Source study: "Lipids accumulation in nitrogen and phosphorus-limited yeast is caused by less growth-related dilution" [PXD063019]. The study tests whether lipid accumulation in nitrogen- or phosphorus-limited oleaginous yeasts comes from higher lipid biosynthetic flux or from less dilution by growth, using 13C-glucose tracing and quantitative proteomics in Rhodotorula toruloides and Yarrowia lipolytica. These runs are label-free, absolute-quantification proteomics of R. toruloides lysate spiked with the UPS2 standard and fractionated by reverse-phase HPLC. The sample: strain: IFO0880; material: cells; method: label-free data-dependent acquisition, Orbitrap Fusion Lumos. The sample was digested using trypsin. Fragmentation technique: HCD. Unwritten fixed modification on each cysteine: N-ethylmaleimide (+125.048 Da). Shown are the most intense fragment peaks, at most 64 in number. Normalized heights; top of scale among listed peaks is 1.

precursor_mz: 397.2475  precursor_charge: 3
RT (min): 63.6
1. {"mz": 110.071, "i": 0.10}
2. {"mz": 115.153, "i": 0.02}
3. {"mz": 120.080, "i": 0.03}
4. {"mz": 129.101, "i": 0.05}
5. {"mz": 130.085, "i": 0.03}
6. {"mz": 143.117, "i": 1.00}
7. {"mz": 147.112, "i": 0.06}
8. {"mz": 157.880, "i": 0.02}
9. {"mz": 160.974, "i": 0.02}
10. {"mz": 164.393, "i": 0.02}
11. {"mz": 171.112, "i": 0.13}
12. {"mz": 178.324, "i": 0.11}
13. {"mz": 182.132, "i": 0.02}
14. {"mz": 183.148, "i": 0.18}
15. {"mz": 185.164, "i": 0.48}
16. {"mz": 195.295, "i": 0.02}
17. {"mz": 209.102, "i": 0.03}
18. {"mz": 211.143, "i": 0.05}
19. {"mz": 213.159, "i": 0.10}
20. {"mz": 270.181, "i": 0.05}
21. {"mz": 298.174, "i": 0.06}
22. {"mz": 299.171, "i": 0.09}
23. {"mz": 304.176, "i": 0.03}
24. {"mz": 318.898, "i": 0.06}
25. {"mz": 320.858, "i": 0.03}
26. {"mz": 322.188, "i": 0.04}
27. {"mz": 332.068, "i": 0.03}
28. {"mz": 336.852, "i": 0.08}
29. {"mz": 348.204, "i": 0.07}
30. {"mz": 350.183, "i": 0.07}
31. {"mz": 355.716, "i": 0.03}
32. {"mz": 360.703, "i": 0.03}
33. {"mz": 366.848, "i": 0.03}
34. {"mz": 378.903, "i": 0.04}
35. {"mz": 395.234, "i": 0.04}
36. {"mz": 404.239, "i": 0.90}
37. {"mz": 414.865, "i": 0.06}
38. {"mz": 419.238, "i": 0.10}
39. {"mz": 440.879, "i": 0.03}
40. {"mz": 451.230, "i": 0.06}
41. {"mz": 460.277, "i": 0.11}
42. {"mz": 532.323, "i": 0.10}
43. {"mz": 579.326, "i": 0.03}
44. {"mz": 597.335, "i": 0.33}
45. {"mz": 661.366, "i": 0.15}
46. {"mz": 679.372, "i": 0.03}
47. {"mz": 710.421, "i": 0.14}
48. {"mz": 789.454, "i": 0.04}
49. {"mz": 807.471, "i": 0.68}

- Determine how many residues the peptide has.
  Peptide length = 11 residues.

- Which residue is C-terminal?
  Lysine, i.e. K.

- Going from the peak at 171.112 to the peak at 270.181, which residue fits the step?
  Observed difference: 99.069. Matching residue: valine (V). Residue mass: 99.068.

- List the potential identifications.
  GIVIPLHALEK - high

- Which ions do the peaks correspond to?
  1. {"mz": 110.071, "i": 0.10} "imm. H"
2. {"mz": 115.153, "i": 0.02} "?"
3. {"mz": 120.080, "i": 0.03} "?"
4. {"mz": 129.101, "i": 0.05} "y1-H2O"
5. {"mz": 130.085, "i": 0.03} "y1-NH3"
6. {"mz": 143.117, "i": 1.00} "a2"
7. {"mz": 147.112, "i": 0.06} "y1"
8. {"mz": 157.880, "i": 0.02} "?"
9. {"mz": 160.974, "i": 0.02} "?"
10. {"mz": 164.393, "i": 0.02} "?"
11. {"mz": 171.112, "i": 0.13} "b2"
12. {"mz": 178.324, "i": 0.11} "?"
13. {"mz": 182.132, "i": 0.02} "?"
14. {"mz": 183.148, "i": 0.18} "IP-CO internal"
15. {"mz": 185.164, "i": 0.48} "IV-CO internal"
16. {"mz": 195.295, "i": 0.02} "?"
17. {"mz": 209.102, "i": 0.03} "HA internal"
18. {"mz": 211.143, "i": 0.05} "IP internal"
19. {"mz": 213.159, "i": 0.10} "IV internal"
20. {"mz": 270.181, "i": 0.05} "b3"
21. {"mz": 298.174, "i": 0.06} "?"
22. {"mz": 299.171, "i": 0.09} "y5²⁺"
23. {"mz": 304.176, "i": 0.03} "?"
24. {"mz": 318.898, "i": 0.06} "?"
25. {"mz": 320.858, "i": 0.03} "?"
26. {"mz": 322.188, "i": 0.04} "LHA internal"
27. {"mz": 332.068, "i": 0.03} "?"
28. {"mz": 336.852, "i": 0.08} "?"
29. {"mz": 348.204, "i": 0.07} "PLH internal"
30. {"mz": 350.183, "i": 0.07} "?"
31. {"mz": 355.716, "i": 0.03} "y6²⁺"
32. {"mz": 360.703, "i": 0.03} "?"
33. {"mz": 366.848, "i": 0.03} "?"
34. {"mz": 378.903, "i": 0.04} "?"
35. {"mz": 395.234, "i": 0.04} "y7-H2O²⁺"
36. {"mz": 404.239, "i": 0.90} "y7²⁺"
37. {"mz": 414.865, "i": 0.06} "?"
38. {"mz": 419.238, "i": 0.10} "PLHA internal"
39. {"mz": 440.879, "i": 0.03} "?"
40. {"mz": 451.230, "i": 0.06} "HALE internal"
41. {"mz": 460.277, "i": 0.11} "y4"
42. {"mz": 532.323, "i": 0.10} "PLHAL internal"
43. {"mz": 579.326, "i": 0.03} "y5-H2O"
44. {"mz": 597.335, "i": 0.33} "y5"
45. {"mz": 661.366, "i": 0.15} "PLHALE internal"
46. {"mz": 679.372, "i": 0.03} "?"
47. {"mz": 710.421, "i": 0.14} "y6"
48. {"mz": 789.454, "i": 0.04} "y7-H2O"
49. {"mz": 807.471, "i": 0.68} "y7"

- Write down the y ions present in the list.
  y1, y4, y5, y6 and y7.

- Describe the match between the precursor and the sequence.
  m/z calculated: 397.2483. Resulting error: -2.0 ppm.

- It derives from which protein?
  Aspartate-semialdehyde dehydrogenase (Rt10032_c02g1146, A0A511K9X4, Rhodotorula toruloides), residues 159 to 169; number of other genes with the same peptide: 2.

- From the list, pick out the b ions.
  b2 and b3.